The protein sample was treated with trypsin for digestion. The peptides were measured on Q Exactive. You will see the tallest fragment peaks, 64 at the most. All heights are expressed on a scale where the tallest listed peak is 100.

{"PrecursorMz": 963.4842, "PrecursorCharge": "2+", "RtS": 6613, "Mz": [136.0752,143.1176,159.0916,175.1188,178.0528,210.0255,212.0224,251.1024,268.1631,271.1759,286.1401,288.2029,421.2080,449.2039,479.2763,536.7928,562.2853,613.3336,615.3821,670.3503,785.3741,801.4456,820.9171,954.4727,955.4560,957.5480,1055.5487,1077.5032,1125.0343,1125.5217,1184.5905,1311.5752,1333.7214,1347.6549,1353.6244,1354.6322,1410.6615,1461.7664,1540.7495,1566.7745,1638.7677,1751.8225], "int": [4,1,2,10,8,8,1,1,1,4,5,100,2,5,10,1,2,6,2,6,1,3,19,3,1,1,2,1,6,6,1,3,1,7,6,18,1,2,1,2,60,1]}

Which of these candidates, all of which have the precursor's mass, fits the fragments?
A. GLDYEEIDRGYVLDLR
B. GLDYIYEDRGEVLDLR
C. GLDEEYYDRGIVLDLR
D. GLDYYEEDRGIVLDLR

GLDYIYEDRGEVLDLR, listed as B. In terms of matched b and y ions, the counts are 10 for A, 15 for B, 9 for C and 10 for D.

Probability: 0.99
Interpreted peaks: 175.1188 is y1 | 288.2029 is y2 | 615.3821 is y5 | 801.4456 is y7 | 957.5480 is y8 | 479.2763 is y8++ | 536.7928 is y9++ | 820.9171 is y13++ | 286.1401 is b3 | 449.2039 is b4 | 562.2853 is b5 | 1125.5217 is b9 | 1311.5752 is b11 | 1410.6615 is b12 | 1638.7677 is b14 | 271.1759 is y2-NH3 | 1055.5487 is y9-NH3 | 1184.5905 is y10-NH3 | 1347.6549 is y11-NH3 | 143.1176 is a2 | 421.2080 is a4 | 954.4727 is precursor-H2O++ | 136.0752 is Y immonium